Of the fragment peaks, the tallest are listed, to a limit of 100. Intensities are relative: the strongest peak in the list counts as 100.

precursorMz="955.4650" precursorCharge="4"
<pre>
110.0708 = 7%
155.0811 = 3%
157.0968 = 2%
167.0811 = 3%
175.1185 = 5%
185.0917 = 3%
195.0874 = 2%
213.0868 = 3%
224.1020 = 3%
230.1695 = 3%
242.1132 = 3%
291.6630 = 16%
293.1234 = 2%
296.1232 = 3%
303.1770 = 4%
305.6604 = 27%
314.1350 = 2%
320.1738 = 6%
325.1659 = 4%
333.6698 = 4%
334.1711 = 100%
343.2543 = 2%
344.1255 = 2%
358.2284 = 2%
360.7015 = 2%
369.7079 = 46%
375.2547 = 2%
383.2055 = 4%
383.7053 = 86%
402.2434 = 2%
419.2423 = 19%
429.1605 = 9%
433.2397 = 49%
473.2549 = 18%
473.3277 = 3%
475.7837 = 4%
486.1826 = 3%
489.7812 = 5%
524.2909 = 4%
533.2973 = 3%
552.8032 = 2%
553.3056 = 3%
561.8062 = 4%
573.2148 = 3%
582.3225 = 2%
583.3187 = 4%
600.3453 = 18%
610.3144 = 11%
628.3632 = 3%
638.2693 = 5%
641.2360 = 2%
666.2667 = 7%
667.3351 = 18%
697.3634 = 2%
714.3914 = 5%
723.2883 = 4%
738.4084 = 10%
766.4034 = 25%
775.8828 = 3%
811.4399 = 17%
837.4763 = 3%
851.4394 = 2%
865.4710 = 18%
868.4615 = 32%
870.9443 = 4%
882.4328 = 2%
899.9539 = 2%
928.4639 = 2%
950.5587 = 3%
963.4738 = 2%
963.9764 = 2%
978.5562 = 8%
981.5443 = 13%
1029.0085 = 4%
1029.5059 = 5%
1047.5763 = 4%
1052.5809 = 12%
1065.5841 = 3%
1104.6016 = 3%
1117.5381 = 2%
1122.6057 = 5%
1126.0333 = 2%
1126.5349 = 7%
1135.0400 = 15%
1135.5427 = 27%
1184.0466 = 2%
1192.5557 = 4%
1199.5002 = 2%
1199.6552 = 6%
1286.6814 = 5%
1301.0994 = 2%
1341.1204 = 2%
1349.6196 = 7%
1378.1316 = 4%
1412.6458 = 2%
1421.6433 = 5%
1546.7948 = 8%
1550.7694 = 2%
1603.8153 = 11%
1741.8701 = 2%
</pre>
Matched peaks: 110.0708 = Imm-H | 155.0811 = int GP | 157.0968 = int GV | 167.0811 = int PS-H2O | 175.1185 = y1+ | 185.0917 = int PS | 195.0874 = int HG | 213.0868 = int DP | 224.1020 = int SGP-H2O | 230.1695 = whole tag | 242.1132 = int SGP | 296.1232 = int PSE-H2O | 303.1770 = y2+ | 305.6604 = b3++ | 314.1350 = int PSE | 325.1659 = b4-H2O++ | 334.1711 = b4++ | 344.1255 = int PDM | 358.2284 = b1+ | 383.7053 = b5++ | 402.2434 = y3+ | 429.1605 = int PSED | 433.2397 = b6++ | 473.2549 = b2+ | 489.7812 = b7++ | 524.2909 = b8-H2O++ | 533.2973 = b8++ | 552.8032 = b9-H2O++ | 561.8062 = b9++ | 582.3225 = a3+ | 583.3187 = y5-NH3+ | 600.3453 = y5+ | 610.3144 = b3+ | 641.2360 = int PSEDPD | 667.3351 = b4+ | 697.3634 = y6-NH3+ | 714.3914 = y6+ | 738.4084 = a5+ | 766.4034 = b5+ | 775.8828 = b13++ | 811.4399 = y7+ | 837.4763 = a6+ | 851.4394 = y8-NH3+ | 865.4710 = b6+ | 868.4615 = y8+ | 870.9443 = y16++ | 950.5587 = a7+ | 963.4738 = y19++ | 963.9764 = y19++ isotope | 978.5562 = b7+ | 981.5443 = y9+ | 1029.0085 = y20++ | 1029.5059 = y20++ isotope | 1047.5763 = b8-H2O+ | 1052.5809 = y10+ | 1065.5841 = b8+ | 1104.6016 = b9-H2O+ | 1122.6057 = b9+ | 1126.0333 = y22-H2O++ | 1126.5349 = y22-NH3++ | 1135.0400 = y22++ | 1135.5427 = y22++ isotope | 1184.0466 = y23-NH3++ | 1192.5557 = y23++ | 1199.6552 = y11+ | 1286.6814 = y12+ | 1546.7948 = y14+ | 1550.7694 = b13+ | 1603.8153 = y15+
ID: [TMT6plex]-QDHGVVISGPSEDPDMAGGHGPYSFALGPNPTVQR
Estimated confidence: 0.99
Competing matches: none in contention
Calculated mass: 3817.8321 Da | Bond coverage: 27 of 34 | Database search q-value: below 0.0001 | Species: Felis catus | Order not fixed by the main ion series: P10-E12, P14-D15, A17-G19, P22-Y23, P31-T32

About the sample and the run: The sample material stems from Felis catus. Experimental condition: material: kidney cortex. The sample was digested using trypsin. Note that the instrument was Orbitrap Fusion Lumos.